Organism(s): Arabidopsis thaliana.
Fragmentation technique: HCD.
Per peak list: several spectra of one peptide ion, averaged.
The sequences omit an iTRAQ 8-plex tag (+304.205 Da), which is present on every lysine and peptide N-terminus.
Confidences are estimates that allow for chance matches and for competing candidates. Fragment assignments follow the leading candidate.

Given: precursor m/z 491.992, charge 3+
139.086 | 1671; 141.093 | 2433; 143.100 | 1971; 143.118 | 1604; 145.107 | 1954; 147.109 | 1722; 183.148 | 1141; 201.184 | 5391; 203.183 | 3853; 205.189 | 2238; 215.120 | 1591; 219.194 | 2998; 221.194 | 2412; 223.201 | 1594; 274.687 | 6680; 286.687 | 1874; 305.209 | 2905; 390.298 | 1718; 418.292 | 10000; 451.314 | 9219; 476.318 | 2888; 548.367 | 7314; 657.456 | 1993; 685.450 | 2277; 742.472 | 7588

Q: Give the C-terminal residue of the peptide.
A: Lysine [K].

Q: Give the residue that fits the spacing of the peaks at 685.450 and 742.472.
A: Difference 57.022, in line with glycine (G) (residue mass 57.021).

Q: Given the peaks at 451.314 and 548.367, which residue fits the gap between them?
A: The match is proline (P): gap 97.053, residue mass 97.053.

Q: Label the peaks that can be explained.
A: 451.314: y1, 548.367: y2, 274.687: y2++, 418.292: b1, 685.450: b4, 742.472: b5, 390.298: a1, 657.456: a4, 305.209: tag ion

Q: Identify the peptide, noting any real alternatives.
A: IGPLGLAPK (confidence 0.99)

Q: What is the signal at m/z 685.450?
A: Ion b4 is the peak at m/z 685.450: the first 4 residues (IGPL), charge 1+.